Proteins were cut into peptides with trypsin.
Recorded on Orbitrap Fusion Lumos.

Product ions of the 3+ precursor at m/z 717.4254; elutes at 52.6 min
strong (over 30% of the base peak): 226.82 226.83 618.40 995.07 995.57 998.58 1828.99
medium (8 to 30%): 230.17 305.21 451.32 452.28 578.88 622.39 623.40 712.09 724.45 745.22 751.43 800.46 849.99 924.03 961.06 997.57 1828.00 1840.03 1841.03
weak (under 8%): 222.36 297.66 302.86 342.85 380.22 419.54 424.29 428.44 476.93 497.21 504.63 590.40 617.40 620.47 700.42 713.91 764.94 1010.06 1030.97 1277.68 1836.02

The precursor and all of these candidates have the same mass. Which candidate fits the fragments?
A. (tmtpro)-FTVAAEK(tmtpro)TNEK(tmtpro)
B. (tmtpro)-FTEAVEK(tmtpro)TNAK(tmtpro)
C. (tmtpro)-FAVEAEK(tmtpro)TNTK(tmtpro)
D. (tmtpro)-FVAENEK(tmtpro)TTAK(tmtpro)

Choose D, (tmtpro)-FVAENEK(tmtpro)TTAK(tmtpro).

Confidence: 0.99
Peaks accounted for: b1 = 452.28, tag ion = 305.21, y1 = 451.32, y3 = 623.40, y5^2+ = 578.88, b4 = 751.43, y4 = 724.45, y9^2+ = 800.46, b3 = 622.39, y10^2+ = 849.99, y8^2+ = 764.94, a1 = 424.29, y7^2+ = 700.42, b7^2+ = 713.91